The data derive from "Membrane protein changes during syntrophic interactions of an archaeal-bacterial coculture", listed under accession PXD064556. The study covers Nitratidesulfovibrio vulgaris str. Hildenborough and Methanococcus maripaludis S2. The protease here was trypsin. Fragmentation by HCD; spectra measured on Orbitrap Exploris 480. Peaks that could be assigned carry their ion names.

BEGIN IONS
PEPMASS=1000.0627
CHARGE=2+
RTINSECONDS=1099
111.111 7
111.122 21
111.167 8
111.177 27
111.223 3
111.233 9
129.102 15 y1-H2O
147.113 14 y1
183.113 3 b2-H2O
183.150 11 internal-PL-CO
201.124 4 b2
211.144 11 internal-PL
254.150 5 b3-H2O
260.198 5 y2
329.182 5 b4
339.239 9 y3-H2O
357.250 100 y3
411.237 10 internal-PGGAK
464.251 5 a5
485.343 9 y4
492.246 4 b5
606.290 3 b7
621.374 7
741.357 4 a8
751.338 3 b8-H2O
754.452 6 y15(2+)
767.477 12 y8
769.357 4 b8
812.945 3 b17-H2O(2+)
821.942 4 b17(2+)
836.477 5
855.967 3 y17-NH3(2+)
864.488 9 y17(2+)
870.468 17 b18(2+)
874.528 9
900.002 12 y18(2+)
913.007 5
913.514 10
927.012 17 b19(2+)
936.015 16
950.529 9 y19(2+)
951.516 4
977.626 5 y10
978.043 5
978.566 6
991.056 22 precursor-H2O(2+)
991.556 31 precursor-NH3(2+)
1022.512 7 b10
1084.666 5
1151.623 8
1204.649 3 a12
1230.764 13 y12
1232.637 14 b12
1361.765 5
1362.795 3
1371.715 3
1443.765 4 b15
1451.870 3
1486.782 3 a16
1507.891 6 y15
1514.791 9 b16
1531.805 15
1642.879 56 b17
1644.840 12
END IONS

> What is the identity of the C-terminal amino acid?
Lysine, written K.

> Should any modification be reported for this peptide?
No modification to report.

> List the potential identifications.
VTAGYGGYPRPLPGGAKPIK
Est. probability: 99%

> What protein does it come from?
Large ribosomal subunit protein eL42 (rpl44e, Q6LWK0, Methanococcus maripaludis), residues 43 to 62.